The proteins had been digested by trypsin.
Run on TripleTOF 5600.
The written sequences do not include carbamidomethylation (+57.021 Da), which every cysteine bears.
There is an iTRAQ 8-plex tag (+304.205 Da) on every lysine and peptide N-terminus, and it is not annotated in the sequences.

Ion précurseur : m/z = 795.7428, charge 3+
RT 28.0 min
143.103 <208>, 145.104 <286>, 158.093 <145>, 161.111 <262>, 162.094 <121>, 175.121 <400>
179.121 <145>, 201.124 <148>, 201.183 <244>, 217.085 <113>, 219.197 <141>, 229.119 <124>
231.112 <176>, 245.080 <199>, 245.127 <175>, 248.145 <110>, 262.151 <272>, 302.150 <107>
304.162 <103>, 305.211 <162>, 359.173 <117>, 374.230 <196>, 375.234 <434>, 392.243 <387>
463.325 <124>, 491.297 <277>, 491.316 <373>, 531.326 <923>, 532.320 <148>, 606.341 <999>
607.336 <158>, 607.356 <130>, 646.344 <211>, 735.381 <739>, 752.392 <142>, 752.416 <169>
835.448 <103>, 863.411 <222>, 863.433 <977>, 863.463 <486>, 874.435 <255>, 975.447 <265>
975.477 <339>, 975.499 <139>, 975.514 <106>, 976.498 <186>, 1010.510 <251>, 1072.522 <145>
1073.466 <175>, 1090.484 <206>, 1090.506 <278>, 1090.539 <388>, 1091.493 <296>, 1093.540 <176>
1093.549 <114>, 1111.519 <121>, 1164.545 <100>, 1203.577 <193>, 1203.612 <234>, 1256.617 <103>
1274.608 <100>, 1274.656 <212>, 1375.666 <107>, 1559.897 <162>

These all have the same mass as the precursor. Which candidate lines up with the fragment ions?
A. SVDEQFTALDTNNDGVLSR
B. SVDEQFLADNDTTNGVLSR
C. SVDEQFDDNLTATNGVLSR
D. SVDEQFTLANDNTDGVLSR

A, sequence SVDEQFTALDTNNDGVLSR. b and y ions matched: 17 for A, 11 for B, 11 for C and 14 for D.

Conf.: very high
Peak identities: 175.121 = y(1) +R; 262.151 = y(2) +S; 375.234 = y(3) +L; 531.326 = y(5) +GV; 646.344 = y(6) +D; 874.435 = y(8) +NN; 975.477 = y(9) +T; 1090.506 = y(10) +D; 1203.612 = y(11) +L; 1274.656 = y(12) +A; 1375.666 = y(13) +T; 392.243 = b(1) +S; 491.316 = b(2) +V; 606.341 = b(3) +D; 735.381 = b(4) +E; 863.433 = b(5) +Q; 1010.510 = b(6) +F; 158.093 = y(1)-NH3; 245.127 = y(2)-NH3; 1072.522 = y(10)-H2O; 1073.466 = y(10)-NH3; 1256.617 = y(12)-H2O; 1093.549 = b(7)-H2O; 463.325 = a(2); 835.448 = a(5); 201.124 = LS internal; 229.119 = LD internal; 305.211 = whole tag